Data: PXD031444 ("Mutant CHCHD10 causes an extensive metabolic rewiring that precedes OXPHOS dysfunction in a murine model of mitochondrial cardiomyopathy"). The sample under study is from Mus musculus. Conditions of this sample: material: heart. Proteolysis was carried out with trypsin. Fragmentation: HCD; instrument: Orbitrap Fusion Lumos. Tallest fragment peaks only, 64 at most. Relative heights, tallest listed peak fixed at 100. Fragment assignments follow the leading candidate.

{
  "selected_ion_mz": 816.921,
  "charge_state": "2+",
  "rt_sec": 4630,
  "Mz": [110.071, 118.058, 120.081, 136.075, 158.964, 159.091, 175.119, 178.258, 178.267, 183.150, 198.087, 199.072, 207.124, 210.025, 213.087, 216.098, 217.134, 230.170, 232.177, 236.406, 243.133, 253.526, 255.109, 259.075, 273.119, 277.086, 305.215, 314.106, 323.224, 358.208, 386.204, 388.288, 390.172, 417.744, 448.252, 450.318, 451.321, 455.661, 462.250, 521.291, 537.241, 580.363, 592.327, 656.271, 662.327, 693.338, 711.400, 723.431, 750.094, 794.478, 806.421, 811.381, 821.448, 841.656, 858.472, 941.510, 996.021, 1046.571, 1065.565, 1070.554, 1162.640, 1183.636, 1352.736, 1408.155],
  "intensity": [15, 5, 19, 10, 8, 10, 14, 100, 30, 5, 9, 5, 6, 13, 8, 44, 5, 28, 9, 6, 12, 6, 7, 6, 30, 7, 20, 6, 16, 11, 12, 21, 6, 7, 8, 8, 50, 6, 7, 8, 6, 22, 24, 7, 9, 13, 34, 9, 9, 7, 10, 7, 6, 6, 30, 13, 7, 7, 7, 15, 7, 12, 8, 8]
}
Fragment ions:
- y1 +K[TMTpro], 451.321
- y2 +E, 580.363
- y3 +M, 711.400
- y4 +F, 858.472
- b2 +NT, 216.098
- b3 +G, 273.119
- b4 +I, 386.204
- y5-64, 941.510
- y6-64, 1070.554
- y7-64, 1183.636
- b2-18, 198.087
- b2-17, 199.072
- b3-18, 255.109
- a4, 358.208
- int. IEM[Oxidation], 390.172
- int. IEM[Oxidation]F, 537.241
- immonium F, 120.081
- intact tag, 305.215
Candidates, best first:
  NTGIIEM[Oxidation]FMEK[TMTpro]: confident
Monoisotopic mass: 1631.8224 Da
Cleavages seen: 7 of 10
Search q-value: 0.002
Protein match: Myomesin-1 (Myom1, Q62234)
Position in protein: 1279-1289
Protein's organism: Mus musculus
Stretches of unproven order: N1-T2, I5-M7